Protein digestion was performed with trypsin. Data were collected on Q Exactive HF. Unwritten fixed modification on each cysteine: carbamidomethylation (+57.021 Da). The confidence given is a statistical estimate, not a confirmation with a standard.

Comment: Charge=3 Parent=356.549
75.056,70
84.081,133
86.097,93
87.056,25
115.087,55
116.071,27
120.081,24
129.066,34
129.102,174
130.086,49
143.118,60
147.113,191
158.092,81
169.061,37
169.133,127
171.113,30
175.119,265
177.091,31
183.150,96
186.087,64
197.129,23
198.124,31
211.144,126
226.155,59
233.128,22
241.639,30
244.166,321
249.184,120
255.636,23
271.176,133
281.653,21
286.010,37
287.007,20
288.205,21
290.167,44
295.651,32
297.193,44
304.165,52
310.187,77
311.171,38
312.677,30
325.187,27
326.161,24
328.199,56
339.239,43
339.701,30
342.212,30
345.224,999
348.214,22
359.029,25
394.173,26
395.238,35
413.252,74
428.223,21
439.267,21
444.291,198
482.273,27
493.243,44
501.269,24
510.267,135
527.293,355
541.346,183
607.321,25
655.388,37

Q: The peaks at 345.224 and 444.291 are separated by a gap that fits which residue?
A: The gap equals 99.067 and corresponds to valine (V), which has a residue mass of 99.068.

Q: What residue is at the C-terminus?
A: R = arginine.

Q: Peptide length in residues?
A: Residue count: 10.

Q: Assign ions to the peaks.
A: 175.12: y1; 288.21: y2; 345.22: y3; 444.29: y4; 541.35: y5; 271.18: y5^2; 655.39: y6; 328.20: y6^2; 186.09: b2; 413.25: b4; 527.29: b5; 312.68: b6^2; 169.06: b2-NH3; 395.24: b4-H2O; 198.12: b4-H2O^2; 510.27: b5-NH3; 255.64: b5-NH3^2; 607.32: b6-NH3; 304.17: b6-NH3^2; 158.09: a2; 143.12: internal-GL-CO; 169.13: internal-PV-CO; 171.11: internal-GL; 197.13: internal-PV; 311.17: internal-VNP; 342.21: internal-KVN; 439.27: internal-KVNP; 84.08: imm. K-NH3; 86.10: imm. L/I; 87.06: imm. N

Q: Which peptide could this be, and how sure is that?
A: GQKVNPVGLR - confident